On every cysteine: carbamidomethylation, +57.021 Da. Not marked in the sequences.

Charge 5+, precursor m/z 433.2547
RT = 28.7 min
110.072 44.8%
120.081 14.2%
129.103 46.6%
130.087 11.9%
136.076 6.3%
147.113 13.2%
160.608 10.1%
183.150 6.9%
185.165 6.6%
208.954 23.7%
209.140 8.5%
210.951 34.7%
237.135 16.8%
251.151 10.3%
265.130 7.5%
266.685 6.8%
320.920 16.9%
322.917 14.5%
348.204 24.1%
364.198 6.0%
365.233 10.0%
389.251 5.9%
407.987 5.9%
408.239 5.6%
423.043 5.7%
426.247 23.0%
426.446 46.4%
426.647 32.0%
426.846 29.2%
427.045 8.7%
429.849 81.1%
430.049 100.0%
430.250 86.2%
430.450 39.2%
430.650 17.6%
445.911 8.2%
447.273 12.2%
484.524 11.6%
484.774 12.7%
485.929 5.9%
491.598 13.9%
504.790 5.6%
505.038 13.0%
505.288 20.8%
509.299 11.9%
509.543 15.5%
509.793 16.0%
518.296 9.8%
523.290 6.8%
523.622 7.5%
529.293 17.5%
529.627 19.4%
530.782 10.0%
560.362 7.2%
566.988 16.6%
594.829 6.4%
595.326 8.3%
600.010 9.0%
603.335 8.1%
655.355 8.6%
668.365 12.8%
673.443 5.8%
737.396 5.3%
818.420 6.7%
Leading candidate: KVHVILHFKNKYHENKK (0.99)
Modified residues: none | Calculated mass: 2161.2273 Da | Matched intensity: 58% | Neutral mass: 2161.237 Da
Fragment matches: {"prec-NH3^5+ isotope": 430.05, "prec-NH3^5+ 2nd isotope": 430.25, "prec-NH3^5+": 429.85, "y1-H2O": 129.10, "H immonium": 110.07, "prec-NH3^5+ 3rd isotope": 430.45, "b3-NH3": 348.20, "y12^3+ isotope": 529.63, "y12^3+": 529.29, "y13^3+": 566.99, "F immonium": 120.08, "y11^3+": 491.60, "y1": 147.11, "y10^2+": 668.37, "b4-NH3": 447.27, "y1-NH3": 130.09, "b3": 365.23, "y8^2+": 530.78, "y4": 518.30, "y14^3+": 600.01, "y5": 655.36, "y9^2+ isotope": 595.33, "y10^3+": 445.91, "b5-NH3": 560.36, "y6": 818.42, "y9^2+": 594.83, "Y immonium": 136.08, "y3": 389.25, "b6-NH3": 673.44}

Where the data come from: Organism: Homo sapiens. enzyme=trypsin. Fragmentation type: HCD.